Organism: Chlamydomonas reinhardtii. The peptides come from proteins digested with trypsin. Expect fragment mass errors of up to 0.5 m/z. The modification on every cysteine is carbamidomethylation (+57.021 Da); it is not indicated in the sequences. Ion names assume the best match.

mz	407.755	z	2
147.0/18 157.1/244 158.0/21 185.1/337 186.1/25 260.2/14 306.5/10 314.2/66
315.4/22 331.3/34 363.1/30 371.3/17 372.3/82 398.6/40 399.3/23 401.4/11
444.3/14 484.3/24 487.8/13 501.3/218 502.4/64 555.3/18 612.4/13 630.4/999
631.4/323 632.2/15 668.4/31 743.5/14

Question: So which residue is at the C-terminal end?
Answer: K (lysine).

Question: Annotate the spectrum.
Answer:
| m/z | ion |
|---|---|
| 157.1 | a(2) |
| 185.1 | b(2) |
| 260.2 | y(2) |
| 331.3 | y(3) |
| 372.3 | y(7)^2+ |
| 501.3 | y(5) |
| 502.4 | y(5) M+1 |
| 612.4 | y(6)-H2O |
| 630.4 | y(6) |
| 631.4 | y(6) M+1 |
| 668.4 | b(7) |

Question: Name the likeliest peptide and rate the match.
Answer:
  ALEGLALK (99%)

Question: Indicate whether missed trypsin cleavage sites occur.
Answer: No site was missed.

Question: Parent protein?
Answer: U3 small nucleolar RNA-associated protein 22 (CHLRE_07g332800v5, A0A2K3DK03), residues 822 to 829.

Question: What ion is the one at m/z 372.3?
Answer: m/z: 372.3 | Ion: y(7)^2+ | Description: the last 7 residues (LEGLALK), charge 2+

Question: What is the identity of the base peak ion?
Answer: mz=630.4; ion=y(6); description=the last 6 residues (EGLALK), charge 1+